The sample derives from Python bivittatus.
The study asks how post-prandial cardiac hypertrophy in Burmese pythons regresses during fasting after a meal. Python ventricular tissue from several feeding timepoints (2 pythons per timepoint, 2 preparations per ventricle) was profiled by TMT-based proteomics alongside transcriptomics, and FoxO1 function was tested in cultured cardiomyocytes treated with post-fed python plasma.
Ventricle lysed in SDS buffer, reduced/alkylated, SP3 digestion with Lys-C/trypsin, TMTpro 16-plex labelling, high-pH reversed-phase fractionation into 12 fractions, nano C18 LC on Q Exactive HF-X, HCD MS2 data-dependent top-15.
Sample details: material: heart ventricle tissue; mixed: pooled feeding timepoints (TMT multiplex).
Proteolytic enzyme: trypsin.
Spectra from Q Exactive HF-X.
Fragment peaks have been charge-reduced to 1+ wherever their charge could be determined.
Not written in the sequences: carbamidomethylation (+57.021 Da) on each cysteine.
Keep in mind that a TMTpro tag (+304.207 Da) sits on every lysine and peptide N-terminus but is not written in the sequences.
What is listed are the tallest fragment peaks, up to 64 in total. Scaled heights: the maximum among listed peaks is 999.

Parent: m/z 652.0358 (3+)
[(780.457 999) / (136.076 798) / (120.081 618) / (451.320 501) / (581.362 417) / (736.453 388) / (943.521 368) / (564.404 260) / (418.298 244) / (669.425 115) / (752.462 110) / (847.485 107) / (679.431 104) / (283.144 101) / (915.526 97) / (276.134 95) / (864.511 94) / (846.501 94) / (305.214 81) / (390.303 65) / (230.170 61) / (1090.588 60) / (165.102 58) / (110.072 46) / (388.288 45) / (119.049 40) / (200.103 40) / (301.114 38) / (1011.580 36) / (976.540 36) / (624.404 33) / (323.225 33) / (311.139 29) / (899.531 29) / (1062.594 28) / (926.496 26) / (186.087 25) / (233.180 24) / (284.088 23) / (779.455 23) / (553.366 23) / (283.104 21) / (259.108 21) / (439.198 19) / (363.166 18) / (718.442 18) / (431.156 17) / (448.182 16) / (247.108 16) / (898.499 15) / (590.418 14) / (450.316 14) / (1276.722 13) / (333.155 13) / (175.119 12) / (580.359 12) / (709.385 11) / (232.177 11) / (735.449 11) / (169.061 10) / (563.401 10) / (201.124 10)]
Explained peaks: y(1)+ (451.320), y(2)+ (564.404), y(3)+ (679.431), y(4)+ (736.453), y(5)+ (864.511), y(6)+ (1011.580), b(1)+ (418.298), b(2)+ (581.362), b(4)+ (780.457), b(5)+ (943.521), b(6)+ (1090.588), y(4)-H2O+ (718.442), y(5)-H2O+ (846.501), y(5)-NH3+ (847.485), b(5)-NH3+ (926.496), a(1)+ (390.303), a(2)+ (553.366), a(3)+ (624.404), a(4)+ (752.462), a(5)+ (915.526), a(6)+ (1062.594), int(QG) (186.087), int(AQ) (200.103), int(FQ) (276.134), int(YF-CO) (283.144), int(QGD) (301.114), int(YF) (311.139), int(FQG) (333.155), int(YAQ) (363.166), int(QYF) (439.198), int(FQGD) (448.182), F immonium (120.081), Y immonium (136.076), cleaved tag (305.214)
Sequences that fit:
  LYAQYFQGDLK [very high, 99%]
Modifications: only the fixed ones | Formula: C80[13C]14H142N16[15N]4O24 | Calculated mass: 1953.0857 Da | Error: -0.1 ppm | Intensity explained: 89% | Bond coverage: 9 of 10 | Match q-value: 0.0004 | Species: Python bivittatus | Residues whose order the peaks leave open: A3-Q4